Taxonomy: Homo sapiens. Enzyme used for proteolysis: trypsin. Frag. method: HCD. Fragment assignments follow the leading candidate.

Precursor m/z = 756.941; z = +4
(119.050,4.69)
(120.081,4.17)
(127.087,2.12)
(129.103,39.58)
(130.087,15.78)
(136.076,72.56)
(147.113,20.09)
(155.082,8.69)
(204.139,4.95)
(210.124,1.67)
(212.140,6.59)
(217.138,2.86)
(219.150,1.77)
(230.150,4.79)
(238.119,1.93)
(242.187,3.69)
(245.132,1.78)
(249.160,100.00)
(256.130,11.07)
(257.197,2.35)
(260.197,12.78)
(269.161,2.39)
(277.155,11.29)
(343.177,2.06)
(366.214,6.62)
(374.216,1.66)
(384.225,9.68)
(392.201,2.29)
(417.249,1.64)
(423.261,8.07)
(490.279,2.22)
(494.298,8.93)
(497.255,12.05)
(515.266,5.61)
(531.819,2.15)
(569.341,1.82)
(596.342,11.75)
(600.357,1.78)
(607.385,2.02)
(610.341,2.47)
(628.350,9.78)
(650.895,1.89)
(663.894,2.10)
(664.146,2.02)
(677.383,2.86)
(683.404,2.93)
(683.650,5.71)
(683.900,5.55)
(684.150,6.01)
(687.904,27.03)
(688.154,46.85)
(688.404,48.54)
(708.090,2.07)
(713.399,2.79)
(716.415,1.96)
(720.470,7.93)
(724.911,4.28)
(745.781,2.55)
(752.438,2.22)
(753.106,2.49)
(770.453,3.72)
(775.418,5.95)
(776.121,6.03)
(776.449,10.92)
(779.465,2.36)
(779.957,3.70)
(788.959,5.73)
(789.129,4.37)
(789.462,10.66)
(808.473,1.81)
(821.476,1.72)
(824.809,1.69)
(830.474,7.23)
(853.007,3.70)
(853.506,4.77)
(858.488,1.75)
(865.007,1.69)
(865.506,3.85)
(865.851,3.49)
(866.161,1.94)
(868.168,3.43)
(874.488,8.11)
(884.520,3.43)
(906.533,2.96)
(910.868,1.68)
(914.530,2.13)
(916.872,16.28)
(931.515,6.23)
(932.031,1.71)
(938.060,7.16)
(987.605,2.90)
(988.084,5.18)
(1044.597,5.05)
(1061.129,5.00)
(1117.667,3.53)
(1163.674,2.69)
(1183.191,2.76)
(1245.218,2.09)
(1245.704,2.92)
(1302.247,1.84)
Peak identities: 147.113 y_1 +K | 260.197 y_2 +L | 423.261 y_3 +Y | 494.298 y_4 +A | 607.385 y_5 +I | 720.470 y_6 +L | 906.533 y_8 +AD | 531.819 y_9²⁺ +R | 596.342 y_10²⁺ +E | 938.060 y_16²⁺ | 1061.129 y_18²⁺ +FV | 1117.667 y_19²⁺ +I | 1183.191 y_20²⁺ +M | 789.129 y_20³⁺ | 865.506 y_22³⁺ +TK | 884.520 y_23³⁺ +G | 916.872 y_24³⁺ +P | 687.904 y_24⁴⁺ | 277.155 b_2 +YI | 868.168 b_23³⁺ | 129.103 y_1-H2O | 130.087 y_1-NH3 | 242.187 y_2-H2O | 716.415 b_13-NH3²⁺ | 779.957 b_14-H2O²⁺ | 249.160 a_2 | 752.438 p-H2O⁴⁺ | 127.087 int. PG-CO | 155.082 int. PG | 212.140 int. TK-H2O | 217.138 int. MI-CO | 230.150 int. TK | 238.119 int. PGT-H2O | 245.132 int. MI | 256.130 int. PGT | 257.197 int. KK | 384.225 int. PGTK | 392.201 int. MIF | 417.249 int. IFVG | 515.266 int. PGTKM | 628.350 int. PGTKMI | 120.081 immonium F | 136.076 immonium Y | 688.154 y_24⁴⁺ isotope | 688.404 y_24⁴⁺ 2nd isotope | 789.462 y_20³⁺ isotope
Possible identities:
* YIPGTKMIFVGIKKKEERADLIAYLK (0.99)
Formula: C142H234N34O36S; Calculated monoisotopic mass: 3023.7246 Da; Intensity explained: 75%; Backbone bonds with an ion: 16 of 25; From protein: Cytochrome c (CYCS, P99999); Position in protein: 75-100; Measured neutral mass: 3023.735 Da; Residues the ladder does not order: Y1-I2, T5-K6, F9-V10, G11-E16, A19-D20